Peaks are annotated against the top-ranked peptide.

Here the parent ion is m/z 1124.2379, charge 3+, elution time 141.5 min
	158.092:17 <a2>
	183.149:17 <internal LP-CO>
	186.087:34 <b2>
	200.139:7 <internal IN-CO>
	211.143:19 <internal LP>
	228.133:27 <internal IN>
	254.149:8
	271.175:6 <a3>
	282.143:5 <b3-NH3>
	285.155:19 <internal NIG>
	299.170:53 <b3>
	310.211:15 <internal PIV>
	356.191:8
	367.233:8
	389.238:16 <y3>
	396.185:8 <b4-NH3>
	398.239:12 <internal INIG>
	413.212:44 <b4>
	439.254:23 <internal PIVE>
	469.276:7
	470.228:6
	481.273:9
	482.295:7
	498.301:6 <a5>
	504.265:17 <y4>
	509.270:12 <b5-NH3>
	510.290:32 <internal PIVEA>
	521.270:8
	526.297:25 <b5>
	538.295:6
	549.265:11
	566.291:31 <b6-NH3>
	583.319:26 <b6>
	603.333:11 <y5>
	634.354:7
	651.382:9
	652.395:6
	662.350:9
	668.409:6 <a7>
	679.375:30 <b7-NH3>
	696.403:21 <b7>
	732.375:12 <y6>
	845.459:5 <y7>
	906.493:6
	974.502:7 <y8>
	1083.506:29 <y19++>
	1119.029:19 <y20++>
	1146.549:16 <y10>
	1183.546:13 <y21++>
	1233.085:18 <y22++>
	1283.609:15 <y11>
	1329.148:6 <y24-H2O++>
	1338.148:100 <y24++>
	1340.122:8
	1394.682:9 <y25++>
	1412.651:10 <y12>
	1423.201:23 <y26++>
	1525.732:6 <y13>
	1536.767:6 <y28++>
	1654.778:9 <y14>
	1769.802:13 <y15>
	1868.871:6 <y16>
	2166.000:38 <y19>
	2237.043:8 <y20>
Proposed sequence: NAINIGLPIVEAPEAVDEIEHGDEIEVDLEK [99%]
Mods: none | Explained intensity: 88% | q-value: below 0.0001 | From protein: 3-isopropylmalate dehydratase small subunit (leuD, O67399)

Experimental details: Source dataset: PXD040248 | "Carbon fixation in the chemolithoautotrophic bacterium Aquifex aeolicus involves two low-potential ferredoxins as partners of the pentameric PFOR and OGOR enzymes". The sample under study is from Aquifex aeolicus. Conditions of this sample: strain: VF5; material: cells; medium: SME mineral medium with thiosulfate under H2/CO2; time: late exponential phase; extract: total protein extract (5% SDS), S-Trap digestion. Digestion was done with trypsin. Spectra were recorded on Q Exactive using HCD fragmentation.